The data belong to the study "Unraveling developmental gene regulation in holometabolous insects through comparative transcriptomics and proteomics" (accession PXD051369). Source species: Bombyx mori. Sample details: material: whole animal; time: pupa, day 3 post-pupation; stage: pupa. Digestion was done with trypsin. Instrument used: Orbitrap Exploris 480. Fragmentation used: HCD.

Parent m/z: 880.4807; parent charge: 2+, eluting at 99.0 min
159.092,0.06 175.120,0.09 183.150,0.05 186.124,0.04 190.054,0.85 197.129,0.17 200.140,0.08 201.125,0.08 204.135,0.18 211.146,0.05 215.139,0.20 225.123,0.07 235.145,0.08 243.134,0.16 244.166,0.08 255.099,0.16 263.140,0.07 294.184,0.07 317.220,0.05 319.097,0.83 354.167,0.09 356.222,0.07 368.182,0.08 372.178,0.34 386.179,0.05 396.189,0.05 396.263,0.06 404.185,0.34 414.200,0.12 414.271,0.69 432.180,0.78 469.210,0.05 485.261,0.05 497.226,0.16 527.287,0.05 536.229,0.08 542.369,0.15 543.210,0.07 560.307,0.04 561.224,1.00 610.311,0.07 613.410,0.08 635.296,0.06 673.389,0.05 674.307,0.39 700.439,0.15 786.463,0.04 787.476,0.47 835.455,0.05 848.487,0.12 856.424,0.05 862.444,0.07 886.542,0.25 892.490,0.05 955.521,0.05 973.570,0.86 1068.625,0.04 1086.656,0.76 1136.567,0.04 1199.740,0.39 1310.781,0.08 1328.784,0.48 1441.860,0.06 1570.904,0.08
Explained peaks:
mz,ion
204.135,y2
317.220,y3
414.271,y4
542.369,y5
613.410,y6
700.439,y7
787.476,y8
886.542,y9
973.570,y10
1086.656,y11
1199.740,y12
1328.784,y13
1441.860,y14
1570.904,y15
190.054,b1
319.097,b2
432.180,b3
561.224,b4
674.307,b5
186.124,y2-H2O
396.263,y4-H2O
1310.781,y13-H2O
255.099,b2-CH4SO
368.182,b3-CH4SO
497.226,b4-CH4SO
543.210,b4-H2O
610.311,b5-CH4SO
856.424,b7-H2O
404.185,a3
848.487,p-CH4SO^2
183.150,internal PL-CO
200.140,internal AK
201.125,internal LS
211.146,internal PL
215.139,internal EI-CO
225.123,internal EI-H2O
243.134,internal EI
354.167,internal EIE-H2O
356.222,internal IEI
372.178,internal EIE
485.261,internal EIEI
Top candidate: (+42.01)-M(+15.99)EIEILSVSSAKPLGK
Conf.: 99%
Other contenders: -
Mods: acetylation on the N-terminus and oxidation on M1 | Molecular formula: C77H134N18O26S | Mass error: +1.8 ppm | Intensity explained: 88% | Backbone bonds with an ion: 14 of 15 | Protein's organism: Bombyx mori | Order not shown by the fragments: G15-K16